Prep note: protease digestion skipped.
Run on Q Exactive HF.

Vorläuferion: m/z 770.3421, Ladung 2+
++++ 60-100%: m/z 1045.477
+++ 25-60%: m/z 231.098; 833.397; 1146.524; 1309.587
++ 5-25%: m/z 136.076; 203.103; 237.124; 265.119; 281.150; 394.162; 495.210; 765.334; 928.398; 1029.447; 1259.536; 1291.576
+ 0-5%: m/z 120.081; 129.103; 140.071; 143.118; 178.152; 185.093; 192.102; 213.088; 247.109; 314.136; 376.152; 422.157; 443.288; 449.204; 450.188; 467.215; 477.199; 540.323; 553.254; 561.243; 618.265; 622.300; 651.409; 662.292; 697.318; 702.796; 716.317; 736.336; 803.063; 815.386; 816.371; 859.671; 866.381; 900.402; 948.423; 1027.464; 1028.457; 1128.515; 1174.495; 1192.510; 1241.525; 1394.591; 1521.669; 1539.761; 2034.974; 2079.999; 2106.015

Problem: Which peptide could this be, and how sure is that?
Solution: TEYTPDPNHGFYV
Confidence: high, 99%

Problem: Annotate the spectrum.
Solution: 281.150 = y2 | 622.300 = y5 | 736.336 = y6 | 833.397 = y7 | 948.423 = y8 | 1045.477 = y9 | 1146.524 = y10 | 1309.587 = y11 | 231.098 = b2 | 394.162 = b3 | 495.210 = b4 | 1259.536 = b11 | 816.371 = y7-NH3 | 1027.464 = y9-H2O | 1028.457 = y9-NH3 | 1128.515 = y10-H2O | 1291.576 = y11-H2O | 213.088 = b2-H2O | 376.152 = b3-H2O | 477.199 = b4-H2O | 1241.525 = b11-H2O | 702.796 = b12-H2O 2+ | 203.103 = a2 | 467.215 = a4 | 237.124 = int. YT-CO | 247.109 = int. YT-H2O | 265.119 = int. YT | 314.136 = int. TPD | 553.254 = int. PNHGF | 561.243 = int. PDPNH | 618.265 = int. PDPNHG | 716.317 = int. PNHGFY | 120.081 = imm. F | 136.076 = imm. Y

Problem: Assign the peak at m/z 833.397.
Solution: m/z 833.397 = y7; the last 7 residues (PNHGFYV), charge 1+.